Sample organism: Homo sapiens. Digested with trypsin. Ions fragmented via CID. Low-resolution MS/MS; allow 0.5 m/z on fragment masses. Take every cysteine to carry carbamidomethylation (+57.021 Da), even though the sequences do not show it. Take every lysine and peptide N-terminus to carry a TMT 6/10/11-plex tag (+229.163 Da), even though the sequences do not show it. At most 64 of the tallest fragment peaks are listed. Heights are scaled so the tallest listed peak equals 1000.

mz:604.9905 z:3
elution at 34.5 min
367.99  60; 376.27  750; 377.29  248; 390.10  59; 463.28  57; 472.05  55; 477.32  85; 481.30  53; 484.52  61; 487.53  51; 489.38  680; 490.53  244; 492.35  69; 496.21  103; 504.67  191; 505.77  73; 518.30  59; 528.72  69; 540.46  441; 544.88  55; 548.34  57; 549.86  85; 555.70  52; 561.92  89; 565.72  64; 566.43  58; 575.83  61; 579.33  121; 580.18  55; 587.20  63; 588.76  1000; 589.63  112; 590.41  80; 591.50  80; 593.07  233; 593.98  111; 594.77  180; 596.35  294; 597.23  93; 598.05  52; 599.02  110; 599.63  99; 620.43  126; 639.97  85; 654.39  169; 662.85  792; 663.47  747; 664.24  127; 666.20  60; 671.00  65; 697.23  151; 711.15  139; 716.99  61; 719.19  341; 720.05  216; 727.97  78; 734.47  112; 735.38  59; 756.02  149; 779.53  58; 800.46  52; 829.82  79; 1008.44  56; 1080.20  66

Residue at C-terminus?
Lysine, symbol K.

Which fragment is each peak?
376.27 (y_1), 489.38 (y_2), 620.43 (y_3), 734.47 (y_4), 711.15 (y_11++), 579.33 (b_3), 779.53 (b_5), 1008.44 (b_7), 504.67 (b_7++), 540.46 (b_8++), 662.85 (b_10++), 719.19 (b_11++), 599.02 (prec-H2O+++), 377.29 (y_1 isotope), 490.53 (y_2 isotope), 580.18 (b_3 isotope), 735.38 (y_4 isotope)

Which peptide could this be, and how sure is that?
YADSLNDANMLK, 99%

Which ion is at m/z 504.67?
The signal at m/z 504.67 corresponds to b_7++, namely the first 7 residues (YADSLND), charge 2+.

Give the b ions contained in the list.
b3, b5, b7, b8, b10 and b11.

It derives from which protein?
Unconventional myosin-Vc (MYO5C, Q9NQX4), residues 1406 to 1417.

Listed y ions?
y1, y2, y3, y4 and y11.